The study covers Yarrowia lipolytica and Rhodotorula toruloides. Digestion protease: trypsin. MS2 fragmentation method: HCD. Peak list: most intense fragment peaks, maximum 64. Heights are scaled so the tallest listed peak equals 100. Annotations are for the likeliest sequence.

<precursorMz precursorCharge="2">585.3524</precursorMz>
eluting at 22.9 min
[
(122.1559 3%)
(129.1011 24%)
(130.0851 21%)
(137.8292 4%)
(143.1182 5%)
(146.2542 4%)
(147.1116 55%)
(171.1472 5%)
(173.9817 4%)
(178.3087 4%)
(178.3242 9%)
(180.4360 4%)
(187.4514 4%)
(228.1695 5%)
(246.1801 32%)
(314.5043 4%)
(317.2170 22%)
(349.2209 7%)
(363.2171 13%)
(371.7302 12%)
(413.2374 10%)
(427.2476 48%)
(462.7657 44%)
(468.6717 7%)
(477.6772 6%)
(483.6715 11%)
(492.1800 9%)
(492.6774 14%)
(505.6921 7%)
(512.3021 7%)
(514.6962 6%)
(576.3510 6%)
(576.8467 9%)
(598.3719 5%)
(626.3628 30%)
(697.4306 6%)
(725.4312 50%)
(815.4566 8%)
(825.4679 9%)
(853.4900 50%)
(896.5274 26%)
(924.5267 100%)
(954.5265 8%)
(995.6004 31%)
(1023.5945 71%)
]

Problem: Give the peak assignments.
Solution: y1 = 147.11, y2 = 246.18, y3 = 317.22, y8 = 815.46, b6 = 626.36, b7 = 725.43, b7++ = 363.22, b8 = 853.49, b8++ = 427.25, b9 = 924.53, b9++ = 462.77, b10 = 1023.59, b10++ = 512.30, y1-H2O = 129.10, y1-NH3 = 130.09, y2-H2O = 228.17, y9-NH3 = 954.53, a2 = 171.15, a7 = 697.43, a9 = 896.53, a10 = 995.60, parent-H2O++ = 576.35, parent-NH3++ = 576.85

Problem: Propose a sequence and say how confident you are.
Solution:
#1 VVREAAVQAVK	high

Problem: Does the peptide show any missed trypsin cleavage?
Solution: Yes, 1; the enzyme did not cut after R3.